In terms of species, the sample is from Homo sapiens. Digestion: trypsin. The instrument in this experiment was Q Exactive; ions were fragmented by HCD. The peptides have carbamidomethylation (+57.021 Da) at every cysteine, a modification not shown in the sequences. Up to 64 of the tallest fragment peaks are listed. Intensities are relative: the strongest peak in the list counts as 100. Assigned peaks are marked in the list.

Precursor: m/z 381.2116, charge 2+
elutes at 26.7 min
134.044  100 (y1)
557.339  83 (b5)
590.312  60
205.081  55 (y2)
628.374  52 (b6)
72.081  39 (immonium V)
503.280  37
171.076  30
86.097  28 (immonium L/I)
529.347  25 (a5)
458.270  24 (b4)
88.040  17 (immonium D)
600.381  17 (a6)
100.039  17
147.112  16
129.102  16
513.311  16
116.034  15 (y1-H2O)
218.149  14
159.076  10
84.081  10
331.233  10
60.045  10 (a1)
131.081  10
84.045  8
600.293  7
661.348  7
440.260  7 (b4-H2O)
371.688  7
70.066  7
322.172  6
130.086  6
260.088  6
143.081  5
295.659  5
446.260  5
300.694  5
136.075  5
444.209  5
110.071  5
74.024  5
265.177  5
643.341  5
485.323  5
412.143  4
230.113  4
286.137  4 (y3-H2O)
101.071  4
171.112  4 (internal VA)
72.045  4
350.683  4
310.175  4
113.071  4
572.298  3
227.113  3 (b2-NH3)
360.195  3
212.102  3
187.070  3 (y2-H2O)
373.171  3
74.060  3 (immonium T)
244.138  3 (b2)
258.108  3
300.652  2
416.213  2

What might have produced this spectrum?
#1 SRLTVAD 85%

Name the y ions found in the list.
y1 and y2.

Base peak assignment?
For m/z 134.044, the assignment is y1: the last residue (D), charge 1+.